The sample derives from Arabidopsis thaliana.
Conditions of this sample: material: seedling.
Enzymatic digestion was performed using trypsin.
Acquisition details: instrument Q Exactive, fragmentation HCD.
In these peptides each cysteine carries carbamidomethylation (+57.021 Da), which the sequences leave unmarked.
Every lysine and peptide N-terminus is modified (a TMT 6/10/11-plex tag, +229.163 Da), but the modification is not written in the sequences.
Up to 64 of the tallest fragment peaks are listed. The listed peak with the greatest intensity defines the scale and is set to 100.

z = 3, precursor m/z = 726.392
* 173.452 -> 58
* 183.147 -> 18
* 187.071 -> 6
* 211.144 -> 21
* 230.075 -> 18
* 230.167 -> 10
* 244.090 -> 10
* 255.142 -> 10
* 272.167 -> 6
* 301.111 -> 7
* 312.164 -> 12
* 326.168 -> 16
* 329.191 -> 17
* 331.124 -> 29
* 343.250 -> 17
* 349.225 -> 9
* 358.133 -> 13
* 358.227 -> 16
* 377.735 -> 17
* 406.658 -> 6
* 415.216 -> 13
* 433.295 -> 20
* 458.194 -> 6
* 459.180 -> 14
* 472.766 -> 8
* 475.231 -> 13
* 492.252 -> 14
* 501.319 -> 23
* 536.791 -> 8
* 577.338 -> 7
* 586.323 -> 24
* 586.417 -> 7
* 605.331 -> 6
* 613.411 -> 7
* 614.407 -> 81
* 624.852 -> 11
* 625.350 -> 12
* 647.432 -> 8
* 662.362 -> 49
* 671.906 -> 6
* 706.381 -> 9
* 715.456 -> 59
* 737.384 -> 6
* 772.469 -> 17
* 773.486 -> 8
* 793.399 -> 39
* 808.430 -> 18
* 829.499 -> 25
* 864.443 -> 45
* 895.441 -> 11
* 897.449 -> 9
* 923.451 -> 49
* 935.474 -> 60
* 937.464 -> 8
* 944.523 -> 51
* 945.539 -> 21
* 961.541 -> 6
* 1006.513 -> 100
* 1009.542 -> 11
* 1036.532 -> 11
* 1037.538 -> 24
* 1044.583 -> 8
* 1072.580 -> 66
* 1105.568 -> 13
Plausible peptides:
1. LTGITGGDQVAAAMGIYGPR, 99%
Formula: C92[13C]4H158N25[15N]O29S
Calculated mass: 2176.1513 Da
Intensity explained: 62%
Precursor neutral mass: 2176.154 Da
Order not shown by the fragments: T2-G3, P19-R20
What each peak is: 1006.513 is y10 | 614.407 is b4 | 1072.580 is b9 | 935.474 is y9 | 715.456 is b5 | 944.523 is b8 | 662.362 is y6 | 864.443 is y8 | 793.399 is y7 | 331.124 is int(TGGD) | 829.499 is b7 | 501.319 is b3 | 230.075 is int(GGD) | 343.250 is b1 | 329.191 is y3 | 772.469 is b6 | 492.252 is y4 | 475.231 is y4-NH3 | 1105.568 is y11 | 358.133 is int(GGDQ) | 312.164 is y3-NH3 | 244.090 is int(DQ) | 255.142 is y2-NH3 | 230.167 is cleaved tag | 1044.583 is a9 | 301.111 is int(GDQ) | 272.167 is y2 | 605.331 is y5
Likely also present: IYACGELPLDA (2+), giving 415.216 is y4 | 737.384 is b4 | 923.451 is b6 | 1036.532 is b7